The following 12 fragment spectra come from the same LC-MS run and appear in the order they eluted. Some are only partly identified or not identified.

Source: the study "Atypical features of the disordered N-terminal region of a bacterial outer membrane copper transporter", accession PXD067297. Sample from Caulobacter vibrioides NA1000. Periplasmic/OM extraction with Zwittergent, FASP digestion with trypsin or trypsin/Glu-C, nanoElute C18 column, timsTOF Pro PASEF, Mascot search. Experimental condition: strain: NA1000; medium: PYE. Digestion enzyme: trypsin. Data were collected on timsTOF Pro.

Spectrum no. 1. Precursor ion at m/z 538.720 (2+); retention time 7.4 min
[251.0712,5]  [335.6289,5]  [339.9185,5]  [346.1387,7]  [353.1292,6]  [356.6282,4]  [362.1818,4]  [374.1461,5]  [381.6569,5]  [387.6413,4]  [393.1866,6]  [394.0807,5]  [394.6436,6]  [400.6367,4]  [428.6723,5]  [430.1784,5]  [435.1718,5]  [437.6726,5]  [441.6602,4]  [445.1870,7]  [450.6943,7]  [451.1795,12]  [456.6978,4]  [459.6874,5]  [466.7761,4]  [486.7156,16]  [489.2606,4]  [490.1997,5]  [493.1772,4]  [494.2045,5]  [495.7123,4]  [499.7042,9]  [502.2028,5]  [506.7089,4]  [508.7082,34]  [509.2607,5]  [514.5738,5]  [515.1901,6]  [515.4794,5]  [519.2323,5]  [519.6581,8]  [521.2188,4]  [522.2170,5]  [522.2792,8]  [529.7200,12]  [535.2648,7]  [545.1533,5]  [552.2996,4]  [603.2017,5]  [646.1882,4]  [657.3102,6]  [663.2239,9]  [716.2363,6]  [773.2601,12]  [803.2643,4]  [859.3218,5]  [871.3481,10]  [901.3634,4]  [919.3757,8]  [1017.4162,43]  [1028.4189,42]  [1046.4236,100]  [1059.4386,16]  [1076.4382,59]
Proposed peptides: unidentified

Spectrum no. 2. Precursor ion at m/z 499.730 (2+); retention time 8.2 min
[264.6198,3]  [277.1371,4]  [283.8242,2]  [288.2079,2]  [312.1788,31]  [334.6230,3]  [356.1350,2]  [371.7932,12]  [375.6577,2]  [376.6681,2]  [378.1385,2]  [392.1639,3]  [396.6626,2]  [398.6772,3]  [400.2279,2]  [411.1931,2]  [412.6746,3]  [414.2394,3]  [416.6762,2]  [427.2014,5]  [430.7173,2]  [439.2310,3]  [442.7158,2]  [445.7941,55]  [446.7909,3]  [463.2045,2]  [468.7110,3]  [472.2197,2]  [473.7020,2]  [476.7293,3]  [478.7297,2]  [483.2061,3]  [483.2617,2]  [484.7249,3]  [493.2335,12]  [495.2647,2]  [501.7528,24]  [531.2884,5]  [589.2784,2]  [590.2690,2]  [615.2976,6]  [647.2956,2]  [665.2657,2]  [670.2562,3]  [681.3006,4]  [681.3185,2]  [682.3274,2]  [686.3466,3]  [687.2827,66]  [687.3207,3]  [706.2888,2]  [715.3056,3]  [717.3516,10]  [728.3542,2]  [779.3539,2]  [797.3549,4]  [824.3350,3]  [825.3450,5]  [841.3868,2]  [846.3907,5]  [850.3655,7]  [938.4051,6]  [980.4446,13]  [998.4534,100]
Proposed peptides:
- GGWDRDHR (50%)
- none of these (50%)
Fragment ions: y(2) = 312.1788 | y(3) = 427.2014 | y(6)++ = 442.7158 | b(6) = 687.2827 | b(7) = 824.3350 | b(7)++ = 412.6746 | y(5)-NH3 = 681.3006 | b(6)-NH3 = 670.2562 | precursor = 998.4534

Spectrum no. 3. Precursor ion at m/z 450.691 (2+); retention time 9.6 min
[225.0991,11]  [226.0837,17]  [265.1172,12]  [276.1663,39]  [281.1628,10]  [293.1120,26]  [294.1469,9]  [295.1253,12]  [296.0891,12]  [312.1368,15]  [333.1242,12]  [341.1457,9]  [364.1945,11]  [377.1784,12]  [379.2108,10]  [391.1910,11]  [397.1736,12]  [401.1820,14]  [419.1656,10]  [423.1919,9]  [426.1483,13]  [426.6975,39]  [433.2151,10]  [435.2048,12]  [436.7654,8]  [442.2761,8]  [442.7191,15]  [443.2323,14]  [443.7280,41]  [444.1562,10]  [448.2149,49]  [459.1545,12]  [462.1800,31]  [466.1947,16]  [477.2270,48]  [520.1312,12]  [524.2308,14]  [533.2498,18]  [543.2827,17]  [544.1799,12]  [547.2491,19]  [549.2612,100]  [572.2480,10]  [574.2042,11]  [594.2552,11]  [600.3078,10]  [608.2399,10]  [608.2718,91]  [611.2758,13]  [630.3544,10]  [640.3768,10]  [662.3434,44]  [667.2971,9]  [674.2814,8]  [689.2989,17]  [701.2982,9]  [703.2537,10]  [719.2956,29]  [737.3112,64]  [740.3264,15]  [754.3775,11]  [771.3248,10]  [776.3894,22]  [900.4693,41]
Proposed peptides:
- YEMNSEK (30%)
- none of these (70%)
Fragment ions: y(4) = 477.2270 | y(5) = 608.2718 | y(6) = 737.3112 | b(2) = 293.1120 | y(6)-H2O = 719.2956 | a(2) = 265.1172 | internal MNS = 333.1242

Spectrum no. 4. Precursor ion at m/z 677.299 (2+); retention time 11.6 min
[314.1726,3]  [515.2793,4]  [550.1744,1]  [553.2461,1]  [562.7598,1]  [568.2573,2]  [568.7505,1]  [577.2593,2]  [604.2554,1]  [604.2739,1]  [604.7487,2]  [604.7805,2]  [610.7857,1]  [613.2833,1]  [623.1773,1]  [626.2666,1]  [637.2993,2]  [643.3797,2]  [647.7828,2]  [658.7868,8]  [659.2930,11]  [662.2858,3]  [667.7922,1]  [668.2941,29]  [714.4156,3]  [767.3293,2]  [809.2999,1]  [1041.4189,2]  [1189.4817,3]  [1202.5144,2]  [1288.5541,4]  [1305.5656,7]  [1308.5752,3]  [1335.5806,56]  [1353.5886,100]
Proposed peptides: unassigned

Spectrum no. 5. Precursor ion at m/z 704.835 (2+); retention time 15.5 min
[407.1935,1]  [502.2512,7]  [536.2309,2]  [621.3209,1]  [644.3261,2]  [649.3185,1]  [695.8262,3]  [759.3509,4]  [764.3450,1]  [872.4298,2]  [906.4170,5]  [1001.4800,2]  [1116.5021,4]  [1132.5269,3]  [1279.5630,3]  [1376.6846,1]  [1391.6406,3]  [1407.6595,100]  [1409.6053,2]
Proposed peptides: no reliable match

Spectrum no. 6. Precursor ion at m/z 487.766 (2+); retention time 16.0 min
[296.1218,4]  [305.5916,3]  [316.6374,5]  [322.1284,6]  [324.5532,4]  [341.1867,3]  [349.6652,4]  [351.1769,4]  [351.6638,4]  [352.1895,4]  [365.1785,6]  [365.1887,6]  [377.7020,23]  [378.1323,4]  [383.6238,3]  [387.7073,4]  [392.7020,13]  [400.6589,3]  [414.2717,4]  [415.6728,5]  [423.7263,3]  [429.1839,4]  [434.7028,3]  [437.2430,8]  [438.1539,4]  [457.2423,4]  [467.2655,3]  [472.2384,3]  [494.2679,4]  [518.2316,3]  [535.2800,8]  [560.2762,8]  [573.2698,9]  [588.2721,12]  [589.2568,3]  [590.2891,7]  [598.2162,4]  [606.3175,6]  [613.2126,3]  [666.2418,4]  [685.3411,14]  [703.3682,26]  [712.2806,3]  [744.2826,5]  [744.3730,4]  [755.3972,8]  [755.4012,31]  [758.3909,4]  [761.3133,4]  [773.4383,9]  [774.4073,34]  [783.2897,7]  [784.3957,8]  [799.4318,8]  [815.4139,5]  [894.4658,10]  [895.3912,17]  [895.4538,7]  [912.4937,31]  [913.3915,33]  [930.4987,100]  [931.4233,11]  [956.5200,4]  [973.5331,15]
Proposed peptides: no reliable match

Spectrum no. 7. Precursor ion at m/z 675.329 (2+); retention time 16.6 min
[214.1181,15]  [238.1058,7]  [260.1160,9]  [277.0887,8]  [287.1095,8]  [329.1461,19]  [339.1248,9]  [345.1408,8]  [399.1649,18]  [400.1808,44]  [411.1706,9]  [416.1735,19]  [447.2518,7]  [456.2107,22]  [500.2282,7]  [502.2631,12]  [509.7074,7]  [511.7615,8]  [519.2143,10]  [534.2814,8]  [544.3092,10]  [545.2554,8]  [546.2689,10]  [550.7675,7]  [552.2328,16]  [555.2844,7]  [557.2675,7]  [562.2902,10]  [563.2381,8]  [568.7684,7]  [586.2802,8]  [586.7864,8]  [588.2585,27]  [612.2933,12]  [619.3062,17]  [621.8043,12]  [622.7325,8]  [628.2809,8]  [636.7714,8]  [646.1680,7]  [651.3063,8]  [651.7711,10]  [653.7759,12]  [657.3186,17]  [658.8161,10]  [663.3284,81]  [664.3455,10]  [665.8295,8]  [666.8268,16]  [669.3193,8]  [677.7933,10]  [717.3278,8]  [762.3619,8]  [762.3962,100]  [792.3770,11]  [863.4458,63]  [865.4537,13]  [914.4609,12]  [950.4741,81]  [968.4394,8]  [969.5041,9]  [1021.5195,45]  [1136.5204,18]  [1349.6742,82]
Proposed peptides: not identified

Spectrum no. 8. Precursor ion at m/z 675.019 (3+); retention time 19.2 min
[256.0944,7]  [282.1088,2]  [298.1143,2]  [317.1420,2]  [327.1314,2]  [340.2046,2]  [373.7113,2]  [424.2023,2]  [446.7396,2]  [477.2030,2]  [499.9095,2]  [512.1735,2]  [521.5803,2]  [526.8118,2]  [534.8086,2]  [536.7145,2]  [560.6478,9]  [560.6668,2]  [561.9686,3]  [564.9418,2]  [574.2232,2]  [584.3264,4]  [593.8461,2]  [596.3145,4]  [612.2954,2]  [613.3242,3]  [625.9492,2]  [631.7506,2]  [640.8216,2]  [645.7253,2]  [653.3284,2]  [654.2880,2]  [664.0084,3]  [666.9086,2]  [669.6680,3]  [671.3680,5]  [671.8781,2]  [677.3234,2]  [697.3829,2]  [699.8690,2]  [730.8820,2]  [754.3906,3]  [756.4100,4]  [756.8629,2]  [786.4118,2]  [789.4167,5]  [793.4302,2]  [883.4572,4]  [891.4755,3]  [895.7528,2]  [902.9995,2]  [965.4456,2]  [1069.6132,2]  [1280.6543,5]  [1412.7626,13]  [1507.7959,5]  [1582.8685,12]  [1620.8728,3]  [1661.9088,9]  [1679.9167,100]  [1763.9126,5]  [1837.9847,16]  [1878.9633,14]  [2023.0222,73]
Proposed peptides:
- GSGGGSINLSSKSPKADSFAR (60%)
- none of these (40%)
Fragment ions: y(8) = 891.4755 | y(12) = 1280.6543 | y(12)++ = 640.8216 | y(13)++ = 697.3829 | y(14) = 1507.7959 | y(14)++ = 754.3906 | y(15) = 1620.8728 | y(19) = 1878.9633 | b(5)-H2O = 298.1143 | precursor = 2023.0222
Looks chimeric with: GESAPAVATGDGVKEPLNRR (3+), giving b(7) = 612.2954 | y(13) = 1412.7626 | y(15) = 1582.8685 | y(16) = 1679.9167 | y(18) = 1837.9847

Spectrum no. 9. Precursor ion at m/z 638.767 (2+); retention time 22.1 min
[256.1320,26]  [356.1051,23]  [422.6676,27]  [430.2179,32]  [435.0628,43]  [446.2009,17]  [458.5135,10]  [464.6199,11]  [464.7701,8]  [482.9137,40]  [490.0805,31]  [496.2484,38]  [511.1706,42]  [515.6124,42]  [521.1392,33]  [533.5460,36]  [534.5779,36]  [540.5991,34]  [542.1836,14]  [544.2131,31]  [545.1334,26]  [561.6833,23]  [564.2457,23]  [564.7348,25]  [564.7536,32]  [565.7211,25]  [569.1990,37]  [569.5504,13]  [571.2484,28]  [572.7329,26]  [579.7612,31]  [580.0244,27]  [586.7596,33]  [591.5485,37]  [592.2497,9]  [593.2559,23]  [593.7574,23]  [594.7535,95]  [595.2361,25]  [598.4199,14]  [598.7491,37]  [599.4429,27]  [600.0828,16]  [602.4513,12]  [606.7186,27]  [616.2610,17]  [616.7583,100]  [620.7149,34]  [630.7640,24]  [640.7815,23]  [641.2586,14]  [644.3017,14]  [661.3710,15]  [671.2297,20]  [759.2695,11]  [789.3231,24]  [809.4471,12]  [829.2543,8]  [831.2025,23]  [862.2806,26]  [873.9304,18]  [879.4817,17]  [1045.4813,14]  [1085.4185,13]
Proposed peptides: no confident match

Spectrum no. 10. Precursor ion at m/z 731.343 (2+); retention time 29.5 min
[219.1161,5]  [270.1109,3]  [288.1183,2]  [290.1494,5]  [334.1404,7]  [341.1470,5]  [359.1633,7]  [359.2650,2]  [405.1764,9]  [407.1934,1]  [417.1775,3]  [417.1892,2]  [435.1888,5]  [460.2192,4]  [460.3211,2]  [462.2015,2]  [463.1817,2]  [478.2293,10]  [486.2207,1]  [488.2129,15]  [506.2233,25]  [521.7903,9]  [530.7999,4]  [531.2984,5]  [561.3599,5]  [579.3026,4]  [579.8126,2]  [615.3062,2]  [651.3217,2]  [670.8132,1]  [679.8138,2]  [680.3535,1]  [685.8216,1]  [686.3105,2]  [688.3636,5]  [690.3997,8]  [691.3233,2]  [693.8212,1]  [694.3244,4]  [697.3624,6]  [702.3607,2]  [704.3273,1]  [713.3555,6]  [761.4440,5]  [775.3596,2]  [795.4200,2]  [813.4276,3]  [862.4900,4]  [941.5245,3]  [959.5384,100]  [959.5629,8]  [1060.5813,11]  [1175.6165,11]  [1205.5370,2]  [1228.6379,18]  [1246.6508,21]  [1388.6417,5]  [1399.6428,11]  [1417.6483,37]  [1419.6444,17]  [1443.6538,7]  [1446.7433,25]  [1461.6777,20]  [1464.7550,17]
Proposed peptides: unknown

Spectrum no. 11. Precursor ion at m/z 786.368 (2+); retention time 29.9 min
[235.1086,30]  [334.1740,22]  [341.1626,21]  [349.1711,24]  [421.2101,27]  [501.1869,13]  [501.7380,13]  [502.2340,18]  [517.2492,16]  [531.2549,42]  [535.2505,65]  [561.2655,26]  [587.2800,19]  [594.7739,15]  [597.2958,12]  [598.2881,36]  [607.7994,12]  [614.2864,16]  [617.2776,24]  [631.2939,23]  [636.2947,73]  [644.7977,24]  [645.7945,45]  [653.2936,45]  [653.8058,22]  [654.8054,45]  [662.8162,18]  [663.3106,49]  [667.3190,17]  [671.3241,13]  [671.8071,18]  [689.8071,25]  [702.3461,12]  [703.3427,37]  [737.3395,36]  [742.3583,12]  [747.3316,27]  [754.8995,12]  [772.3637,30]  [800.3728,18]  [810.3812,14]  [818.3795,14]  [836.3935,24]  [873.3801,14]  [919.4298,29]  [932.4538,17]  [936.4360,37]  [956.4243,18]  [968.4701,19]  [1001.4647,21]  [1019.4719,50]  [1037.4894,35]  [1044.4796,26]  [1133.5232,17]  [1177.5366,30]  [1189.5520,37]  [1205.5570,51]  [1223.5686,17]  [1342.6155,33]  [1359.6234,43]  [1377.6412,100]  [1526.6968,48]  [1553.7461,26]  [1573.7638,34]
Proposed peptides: unknown

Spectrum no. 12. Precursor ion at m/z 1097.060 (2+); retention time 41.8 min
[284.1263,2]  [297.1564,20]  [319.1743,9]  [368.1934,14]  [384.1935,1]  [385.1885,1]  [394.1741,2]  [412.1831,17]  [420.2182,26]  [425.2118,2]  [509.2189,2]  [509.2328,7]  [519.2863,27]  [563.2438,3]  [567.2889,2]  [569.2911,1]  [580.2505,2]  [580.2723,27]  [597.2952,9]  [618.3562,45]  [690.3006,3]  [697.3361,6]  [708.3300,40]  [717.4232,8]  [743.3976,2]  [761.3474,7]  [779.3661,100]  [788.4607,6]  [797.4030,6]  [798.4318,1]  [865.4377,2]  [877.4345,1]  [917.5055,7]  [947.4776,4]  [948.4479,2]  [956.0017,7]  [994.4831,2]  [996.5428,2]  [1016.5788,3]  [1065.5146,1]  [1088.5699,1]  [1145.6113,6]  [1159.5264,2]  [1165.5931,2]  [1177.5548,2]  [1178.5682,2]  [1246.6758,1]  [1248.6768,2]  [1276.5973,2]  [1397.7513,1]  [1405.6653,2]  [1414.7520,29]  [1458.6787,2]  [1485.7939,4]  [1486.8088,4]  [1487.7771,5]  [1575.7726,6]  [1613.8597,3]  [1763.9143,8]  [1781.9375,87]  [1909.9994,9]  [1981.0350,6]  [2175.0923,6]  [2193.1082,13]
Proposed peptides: unknown